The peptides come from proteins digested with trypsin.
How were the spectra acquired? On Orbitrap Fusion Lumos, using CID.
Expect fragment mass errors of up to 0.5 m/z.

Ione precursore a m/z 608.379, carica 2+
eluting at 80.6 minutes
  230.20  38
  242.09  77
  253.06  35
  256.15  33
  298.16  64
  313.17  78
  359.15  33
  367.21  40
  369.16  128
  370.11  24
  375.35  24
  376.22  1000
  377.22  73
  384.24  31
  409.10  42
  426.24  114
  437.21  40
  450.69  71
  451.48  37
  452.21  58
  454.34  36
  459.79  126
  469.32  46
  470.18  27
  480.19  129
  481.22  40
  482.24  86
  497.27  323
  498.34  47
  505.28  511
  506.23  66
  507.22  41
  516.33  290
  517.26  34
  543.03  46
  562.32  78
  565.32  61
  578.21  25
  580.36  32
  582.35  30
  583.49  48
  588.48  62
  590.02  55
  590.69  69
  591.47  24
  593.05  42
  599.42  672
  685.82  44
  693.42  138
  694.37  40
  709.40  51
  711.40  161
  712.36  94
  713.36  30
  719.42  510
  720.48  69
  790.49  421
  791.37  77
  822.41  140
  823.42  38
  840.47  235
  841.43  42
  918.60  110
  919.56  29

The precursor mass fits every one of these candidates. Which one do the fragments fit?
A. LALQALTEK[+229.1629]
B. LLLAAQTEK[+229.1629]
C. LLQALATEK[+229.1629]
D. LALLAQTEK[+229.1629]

A = LALQALTEK[+229.1629]. b and y ions matched: 12 for A, 5 for B, 6 for C and 9 for D.

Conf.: confident, 99%
Annotation:
298.16	b(3)
376.22	y(1)
377.22	y(1) 13C
426.24	b(4)
459.79	y(6)++
469.32	a(5)
480.19	b(5)-NH3
481.22	b(5)-NH3 13C
497.27	b(5)
498.34	b(5) 13C
505.28	y(2)
506.23	y(2) 13C
516.33	y(7)++
582.35	a(6)
599.42	precursor-H2O++
693.42	b(7)-H2O
711.40	b(7)
712.36	b(7) 13C
719.42	y(4)
720.48	y(4) 13C
790.49	y(5)
791.37	y(5) 13C
822.41	b(8)-H2O
840.47	b(8)
841.43	b(8) 13C
918.60	y(6)
919.56	y(6) 13C